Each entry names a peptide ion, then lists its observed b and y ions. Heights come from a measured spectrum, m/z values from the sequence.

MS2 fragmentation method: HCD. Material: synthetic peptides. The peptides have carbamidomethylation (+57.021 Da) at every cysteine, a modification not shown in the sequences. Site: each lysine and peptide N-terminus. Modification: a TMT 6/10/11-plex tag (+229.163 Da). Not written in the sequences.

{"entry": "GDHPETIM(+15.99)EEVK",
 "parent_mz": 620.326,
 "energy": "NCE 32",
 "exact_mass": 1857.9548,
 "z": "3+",
 "mz": [270.142,318.669,376.276,383.190,402.219,433.714,440.736,475.344,490.256,497.278,539.278,547.802,563.774,604.387,628.295,636.330,660.850,692.816,729.379,733.429,742.350,765.373,866.421,880.465,979.505,993.549,1094.596,1126.540,1223.639],
 "ab": [5,3,53,51,25,67,11,48,22,3,100,1,41,45,23,1,30,24,1,59,3,16,11,40,10,9,11,1,2],
 "annotation": ["b3 2+","b4 2+","y1","b5 2+","b2","b6 2+","y5 2+","y2","b7 2+","y6 2+","b3","y7 2+","b8 2+","y3","b9 2+","b4","y9 2+","b10 2+","y10 2+","y4","b11 2+","b5","b6","y5","b7","y6","y7","b8","y8"]}

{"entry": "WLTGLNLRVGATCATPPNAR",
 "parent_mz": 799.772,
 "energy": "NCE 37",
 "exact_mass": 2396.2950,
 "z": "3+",
 "mz": [175.119,416.250,529.334,554.305,592.361,630.381,641.895,655.352,687.403,726.389,756.448,799.415,836.464,871.982,884.468,886.420,914.530,922.506,934.992,987.468,991.534,1112.099,1115.526,1214.595],
 "ab": [84,78,45,100,25,31,13,26,48,30,31,51,16,41,33,26,53,47,53,21,65,22,30,25],
 "annotation": ["y1","b1","b2","y5","b8 2+","b3","b9 2+","y6","b4","y7","b12 2+","y15 2+","b13 2+","b14 2+","y17 2+","y8","b6","b15 2+","y18 2+","y9","y19 2+","b19 2+","y11","y12"]}

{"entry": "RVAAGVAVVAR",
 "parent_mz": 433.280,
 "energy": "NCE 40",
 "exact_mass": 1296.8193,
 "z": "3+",
 "mz": [175.119,193.639,222.650,243.174,246.156,278.692,314.211,342.721,345.224,386.271,392.256,427.774,444.293,477.308,485.340,515.330,526.843,556.377,614.398,627.414,671.420,684.435,742.457,783.504,813.494,854.541,912.562,953.609],
 "ab": [100,28,1,4,22,8,5,31,44,8,46,91,39,20,3,76,3,5,10,5,22,26,13,21,12,41,10,7],
 "annotation": ["y1","b1 2+","y4 2+","b2 2+","y2","b3 2+","b4 2+","b5 2+","y3","b1","b6 2+","b7 2+","y4","b8 2+","b2","y5","b9 2+","b3","y6","b4","y7","b5","y8","b6","y9","b7","y10","b8"]}

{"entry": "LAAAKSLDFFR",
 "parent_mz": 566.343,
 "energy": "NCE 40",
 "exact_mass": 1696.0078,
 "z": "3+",
 "mz": [175.119,322.187,343.254,414.291,457.315,469.256,485.328,500.831,556.366,557.373,571.332,584.283,606.851,614.887,642.369,677.888,688.421,697.367,761.955,784.399],
 "ab": [48,5,22,12,16,66,9,14,6,8,2,3,4,100,6,17,13,1,9,3],
 "annotation": ["y1","y2","b1","b2","b5 2+","y3","b3","b6 2+","b4","b7 2+","y7 2+","y4","y8 2+","b8 2+","y9 2+","y10 2+","b9 2+","y5","b10 2+","y6"]}

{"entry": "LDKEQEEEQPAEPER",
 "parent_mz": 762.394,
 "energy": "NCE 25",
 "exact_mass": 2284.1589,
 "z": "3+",
 "mz": [175.119,343.254,349.677,401.214,408.273,458.281,472.794,536.824,601.345,665.866,698.347,730.388,794.417,826.405,878.462,914.450,942.983,955.448,971.963,1056.031,1084.491],
 "ab": [44,11,6,100,6,39,39,22,39,39,44,61,72,17,11,33,89,11,11,22,11],
 "annotation": ["y1","b1","y6 2+","y3","b3 2+","b2","b4 2+","b5 2+","b6 2+","b7 2+","y6","b8 2+","b9 2+","y7","b11 2+","y13 2+","b12 2+","y8","y14 2+","b14 2+","y9"]}

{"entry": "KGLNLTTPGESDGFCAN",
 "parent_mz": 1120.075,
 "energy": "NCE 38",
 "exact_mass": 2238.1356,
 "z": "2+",
 "mz": [133.061,204.098,364.129,511.197,587.428,642.408,644.450,670.919,683.245,735.440,757.534,778.956,836.470,864.980,871.577,938.514,984.661,1053.394,1085.708,1154.442,1186.756,1340.830,1469.873,1671.932],
 "ab": [8,4,28,4,69,3,28,16,3,27,33,6,33,29,100,5,64,14,69,2,64,5,7,4],
 "annotation": ["y1","y2","y3","y4","b1","b8 2+","b2","b9 2+","y6","b10 2+","b3","b11 2+","b12 2+","b13 2+","b4","b14 2+","b5","y10","b6","y11","b7","b9","b10","b12"]}

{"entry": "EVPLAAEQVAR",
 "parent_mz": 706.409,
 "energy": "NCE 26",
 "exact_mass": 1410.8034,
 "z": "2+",
 "mz": [175.119,359.213,458.281,473.283,527.306,668.418,673.363,739.455,744.400,810.492,939.535,954.537,1053.605,1067.593,1237.699],
 "ab": [16,44,100,29,3,10,3,12,4,11,23,97,27,8,10],
 "annotation": ["y1","b1","b2","y4","y10 2+","b4","y6","b5","y7","b6","b7","y9","y10","b8","b10"]}